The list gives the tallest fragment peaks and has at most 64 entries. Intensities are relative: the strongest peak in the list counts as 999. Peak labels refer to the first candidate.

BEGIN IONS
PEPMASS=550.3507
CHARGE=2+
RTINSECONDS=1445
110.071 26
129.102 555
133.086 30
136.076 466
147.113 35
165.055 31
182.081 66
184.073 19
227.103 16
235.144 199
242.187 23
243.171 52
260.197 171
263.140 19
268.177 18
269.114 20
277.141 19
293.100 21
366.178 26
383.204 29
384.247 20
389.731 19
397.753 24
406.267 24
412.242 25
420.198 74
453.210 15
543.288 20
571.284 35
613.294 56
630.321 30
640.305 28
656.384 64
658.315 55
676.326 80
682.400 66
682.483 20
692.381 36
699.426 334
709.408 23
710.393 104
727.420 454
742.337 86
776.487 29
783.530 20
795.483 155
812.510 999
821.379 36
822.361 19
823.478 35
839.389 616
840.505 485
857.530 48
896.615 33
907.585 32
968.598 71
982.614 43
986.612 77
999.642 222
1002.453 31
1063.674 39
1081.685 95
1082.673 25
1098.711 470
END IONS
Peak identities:
260.197  y2 +KL
656.384  b5
727.420  b6 +A
840.505  b7 +I
968.598  b8 +K
242.187  y2-H2O
243.171  y2-NH3
268.177  b2-NH3
709.408  b6-H2O
710.393  b6-NH3
823.478  b7-NH3
412.242  b7-NH3^2
699.426  a6
812.510  a7
Sequence: KRKENAIKL
Posterior probability: 0.99
PTMs: none; Elemental formula: C48H90N16O13; Calculated mass: 1098.6873 Da; Precursor error: -0.4 ppm; Intensity explained: 40%; Cleavages seen: 4 of 8; Protein: Replication factor C subunit 1 (RFC1, P35251); Observed mass: 1098.687 Da; Order not fixed by the main ion series: K1-N5

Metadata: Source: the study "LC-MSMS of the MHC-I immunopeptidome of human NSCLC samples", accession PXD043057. Biological source: Homo sapiens. Sample details: material: lung tumor tissue; clinical group: non-small cell lung carcinoma; extract: MHC class I immunoprecipitation (W6/32), eluted peptides. The samples were not digested with a protease. The instrument in this experiment was orbitrap.